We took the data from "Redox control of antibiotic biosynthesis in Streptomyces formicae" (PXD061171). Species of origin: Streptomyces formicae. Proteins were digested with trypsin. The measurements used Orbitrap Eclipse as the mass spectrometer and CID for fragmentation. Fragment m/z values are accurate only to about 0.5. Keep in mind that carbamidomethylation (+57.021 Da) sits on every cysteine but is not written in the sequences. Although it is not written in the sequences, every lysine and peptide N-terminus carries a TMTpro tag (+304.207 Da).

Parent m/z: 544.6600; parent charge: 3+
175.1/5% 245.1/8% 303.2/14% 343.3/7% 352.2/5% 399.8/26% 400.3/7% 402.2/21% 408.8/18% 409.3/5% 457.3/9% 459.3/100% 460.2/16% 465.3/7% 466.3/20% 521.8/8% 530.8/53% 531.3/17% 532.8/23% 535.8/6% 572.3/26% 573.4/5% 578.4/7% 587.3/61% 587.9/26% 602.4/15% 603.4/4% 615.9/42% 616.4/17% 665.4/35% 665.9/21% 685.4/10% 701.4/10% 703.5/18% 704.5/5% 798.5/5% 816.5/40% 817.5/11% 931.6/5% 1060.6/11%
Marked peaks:
  175.1 y1 +R
  303.2 y2 +Q
  402.2 y3 +V
  459.3 y4 +G
  572.3 y5 +L
  701.4 y6 +E
  408.8 y7^2+ +D
  465.3 y8^2+ +L
  531.3 b2 +LL
  602.4 b3 +A
  703.5 b4 +T
  352.2 b4^2+
  931.6 b6 +LD
  466.3 b6^2+
  1060.6 b7 +E
  530.8 b7^2+
  587.3 b8^2+ +L
  615.9 b9^2+ +G
  665.4 b10^2+ +V
  685.4 b4-H2O
  521.8 b7-H2O^2+
  578.4 b8-H2O^2+
  816.5 y7 or b5
  460.2 y4 13C
  573.4 y5 13C
  603.4 b3 13C
  704.5 b4 13C
Best candidate: LLATLDELGVQR
ID confidence: very strong
Elemental formula: C66[13C]7H127N17[15N]2O22; Theoretical neutral mass: 1630.9579 Da; Bond coverage: 10 of 11; Protein match: Decarboxylase (KY5_6653, A0A291QIY7); Location: 69-80; Taxon: Streptomyces formicae